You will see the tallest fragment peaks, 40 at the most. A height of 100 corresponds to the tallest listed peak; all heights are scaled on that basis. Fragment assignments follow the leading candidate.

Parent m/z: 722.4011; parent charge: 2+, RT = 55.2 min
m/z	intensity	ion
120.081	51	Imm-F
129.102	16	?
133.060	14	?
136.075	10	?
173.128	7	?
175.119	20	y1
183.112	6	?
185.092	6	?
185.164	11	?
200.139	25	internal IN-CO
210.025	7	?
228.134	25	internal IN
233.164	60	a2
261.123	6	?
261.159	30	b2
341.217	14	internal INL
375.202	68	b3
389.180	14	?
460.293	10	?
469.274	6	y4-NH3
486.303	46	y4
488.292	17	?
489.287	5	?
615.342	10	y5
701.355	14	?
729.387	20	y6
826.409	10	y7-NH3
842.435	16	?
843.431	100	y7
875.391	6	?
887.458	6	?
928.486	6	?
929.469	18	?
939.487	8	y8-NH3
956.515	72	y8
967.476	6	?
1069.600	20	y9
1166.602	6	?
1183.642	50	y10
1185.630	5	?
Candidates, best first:
1. FINLINNEPTIR: 0.99
Precursor mass error: -0.4 ppm | Explained intensity: 75% | Backbone bonds with an ion: 8 of 11 | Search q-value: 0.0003 | Neutral mass: 1442.788 Da | Residues the ladder does not order: F1-I2, P9-I11

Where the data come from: The digest was prepared with trypsin. Fragment ions were generated by HCD.